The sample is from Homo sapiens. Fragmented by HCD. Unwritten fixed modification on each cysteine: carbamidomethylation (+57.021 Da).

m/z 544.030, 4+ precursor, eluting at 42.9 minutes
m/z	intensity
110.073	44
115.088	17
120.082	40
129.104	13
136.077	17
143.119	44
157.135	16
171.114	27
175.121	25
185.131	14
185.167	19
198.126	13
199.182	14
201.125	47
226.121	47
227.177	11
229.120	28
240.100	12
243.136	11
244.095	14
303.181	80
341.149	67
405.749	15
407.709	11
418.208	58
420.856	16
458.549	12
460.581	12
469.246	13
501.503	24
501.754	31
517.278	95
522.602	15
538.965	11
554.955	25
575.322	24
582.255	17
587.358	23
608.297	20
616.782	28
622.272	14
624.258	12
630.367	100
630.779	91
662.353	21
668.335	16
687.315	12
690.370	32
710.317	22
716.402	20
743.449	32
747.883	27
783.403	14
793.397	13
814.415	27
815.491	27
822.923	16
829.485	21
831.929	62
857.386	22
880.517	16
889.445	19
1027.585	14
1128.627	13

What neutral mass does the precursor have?
Evaluating 4 × (m/z − 1.00728) gives 2172.091 Da.

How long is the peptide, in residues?
A total of 21 residues.

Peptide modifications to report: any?
No reportable modification.

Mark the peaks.
175.12	y1 +R
303.18	y3 +AG
418.21	y4 +D
517.28	y5 +V
630.37	y6 +L
743.45	y7 +I
880.52	y8 +H
1027.59	y9 +F
1128.63	y10 +T
690.37	y13(2+) +GGH
460.58	y13(3+)
747.88	y14(2+) +D
783.40	y15(2+) +A
522.60	y15(3+)
831.93	y16(2+) +P
554.96	y16(3+)
889.45	y17(2+) +D
668.34	y19(3+) +PQ
501.50	y19(4+)
171.11	b2 +VA
822.92	y16-18(2+)
143.12	a2
198.13	int(PQ-28)
199.18	int(IL-28)
226.12	int(PQ)
227.18	int(IL)
244.10	int(QD)
341.15	int(PQD)
110.07	immonium H
120.08	immonium F
501.75	y19(4+) iso1

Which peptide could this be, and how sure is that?
VAPQDPADGGHTFHILVDAGR
Assignment confidence: 99%